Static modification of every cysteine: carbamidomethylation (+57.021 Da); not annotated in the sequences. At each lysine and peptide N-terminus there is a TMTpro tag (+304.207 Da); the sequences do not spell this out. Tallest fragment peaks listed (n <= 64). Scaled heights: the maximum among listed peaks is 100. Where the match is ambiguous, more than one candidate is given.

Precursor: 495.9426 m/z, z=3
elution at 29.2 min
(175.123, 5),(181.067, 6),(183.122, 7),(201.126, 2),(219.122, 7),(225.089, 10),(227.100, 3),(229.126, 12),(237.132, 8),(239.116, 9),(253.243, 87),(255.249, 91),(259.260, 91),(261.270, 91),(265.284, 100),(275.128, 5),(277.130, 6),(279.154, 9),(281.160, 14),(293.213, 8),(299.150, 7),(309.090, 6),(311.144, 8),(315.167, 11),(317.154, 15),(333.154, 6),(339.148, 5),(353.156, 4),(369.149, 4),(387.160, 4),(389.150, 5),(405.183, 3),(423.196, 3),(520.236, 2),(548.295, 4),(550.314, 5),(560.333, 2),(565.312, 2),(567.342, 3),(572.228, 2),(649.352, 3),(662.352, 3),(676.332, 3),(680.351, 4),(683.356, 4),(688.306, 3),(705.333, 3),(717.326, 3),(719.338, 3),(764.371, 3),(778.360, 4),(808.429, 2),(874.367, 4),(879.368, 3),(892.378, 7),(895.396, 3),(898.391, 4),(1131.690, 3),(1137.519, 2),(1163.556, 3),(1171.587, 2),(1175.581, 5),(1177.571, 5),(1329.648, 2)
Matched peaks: 649.352 is b3+ +TQD | 764.371 is b4+ +D
Potential peptides: {"TQDDRDK": "70%"}

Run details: Species sampled: Cricetulus griseus. Experimental condition: run type: fraction series; strain: CHO-K1 GS; material: cells; extract: tryptic peptides, high pH reversed-phase fraction; fraction: fraction 1. The protein sample was treated with trypsin for digestion. Tandem mass spectra were obtained on timsTOF Pro.